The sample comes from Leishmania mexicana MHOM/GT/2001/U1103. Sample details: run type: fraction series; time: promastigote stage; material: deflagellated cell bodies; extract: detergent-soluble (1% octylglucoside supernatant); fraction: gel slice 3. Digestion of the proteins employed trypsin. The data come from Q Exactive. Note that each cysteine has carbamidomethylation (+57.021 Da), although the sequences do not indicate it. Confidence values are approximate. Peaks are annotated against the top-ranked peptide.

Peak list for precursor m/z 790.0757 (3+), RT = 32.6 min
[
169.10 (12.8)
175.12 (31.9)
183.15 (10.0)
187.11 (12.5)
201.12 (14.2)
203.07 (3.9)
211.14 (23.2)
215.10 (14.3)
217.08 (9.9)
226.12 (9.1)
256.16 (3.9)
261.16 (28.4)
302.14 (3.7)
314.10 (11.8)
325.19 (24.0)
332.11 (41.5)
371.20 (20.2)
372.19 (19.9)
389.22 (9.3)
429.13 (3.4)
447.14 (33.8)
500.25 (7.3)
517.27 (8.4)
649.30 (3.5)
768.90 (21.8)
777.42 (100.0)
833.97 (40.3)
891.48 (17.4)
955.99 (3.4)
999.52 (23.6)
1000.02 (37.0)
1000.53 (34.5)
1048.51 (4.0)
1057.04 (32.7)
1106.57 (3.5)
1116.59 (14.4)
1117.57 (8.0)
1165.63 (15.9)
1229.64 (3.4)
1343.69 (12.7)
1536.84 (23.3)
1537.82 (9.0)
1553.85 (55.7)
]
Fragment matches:
777.42 → y13^2
1553.85 → y13
332.11 → internal DSE
833.97 → y14^2
447.14 → internal DSED
1057.04 → y18^2
261.16 → y2
325.19 → internal PLN
999.52 → y17^2
1536.84 → y13-NH3
211.14 → internal LP
768.90 → y13-NH3^2
372.19 → y3-NH3
891.48 → y15^2
1116.59 → y9
215.10 → internal VD
201.12 → internal IS
1343.69 → y11
187.11 → internal VD-CO
314.10 → internal DSE-H2O
183.15 → internal LP-CO
217.08 → internal SE
389.22 → y3
517.27 → y4
500.25 → y4-NH3
1048.51 → y18-NH3^2
203.07 → internal DS
256.16 → b3
302.14 → internal VDS
1106.57 → y19^2
955.99 → y16^2
1229.64 → y10
Putative peptide: GVVDSEDLPLNISRENLQQNK (0.99)
Theoretical neutral mass: 2367.2030 Da
Error: +1.0 ppm
Bond coverage: 13 of 20
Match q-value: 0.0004
Protein: Heat shock protein 83-1 (LMXM_32_0312, E9B3L2)
Organism: Leishmania mexicana
Precursor neutral mass: 2367.205 Da
Residues the ladder does not order: G1-V2, P9-L10, S13-L17, N20-K21